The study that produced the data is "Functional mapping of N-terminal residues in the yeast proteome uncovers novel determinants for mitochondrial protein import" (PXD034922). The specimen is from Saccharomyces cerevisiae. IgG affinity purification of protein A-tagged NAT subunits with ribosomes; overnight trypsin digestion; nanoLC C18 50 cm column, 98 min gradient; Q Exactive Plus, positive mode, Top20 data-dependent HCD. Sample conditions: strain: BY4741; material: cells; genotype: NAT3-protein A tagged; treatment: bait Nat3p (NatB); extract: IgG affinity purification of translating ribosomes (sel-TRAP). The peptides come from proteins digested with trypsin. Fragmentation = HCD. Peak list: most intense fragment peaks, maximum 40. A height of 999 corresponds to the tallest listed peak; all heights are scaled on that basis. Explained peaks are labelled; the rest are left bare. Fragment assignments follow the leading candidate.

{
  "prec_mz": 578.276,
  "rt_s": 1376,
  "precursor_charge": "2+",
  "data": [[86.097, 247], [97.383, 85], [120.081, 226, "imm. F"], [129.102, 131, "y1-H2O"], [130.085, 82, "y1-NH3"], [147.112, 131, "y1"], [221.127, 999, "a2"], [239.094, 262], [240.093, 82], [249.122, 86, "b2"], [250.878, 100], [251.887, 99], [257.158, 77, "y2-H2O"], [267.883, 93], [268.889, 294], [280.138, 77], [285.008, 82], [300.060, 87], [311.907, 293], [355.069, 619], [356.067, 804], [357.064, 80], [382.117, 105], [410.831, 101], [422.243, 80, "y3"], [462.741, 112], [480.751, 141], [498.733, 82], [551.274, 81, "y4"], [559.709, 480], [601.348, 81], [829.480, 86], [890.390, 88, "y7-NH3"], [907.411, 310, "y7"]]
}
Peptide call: TFNNQEFQK
Confidence: confident
Modifications: none
Elemental formula: C51H74N14O17
Theoretical neutral mass: 1154.5356 Da
Explained intensity: 34%
Bonds covered: 4 of 8
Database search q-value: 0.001
Organism: Saccharomyces cerevisiae
Observed mass: 1154.537 Da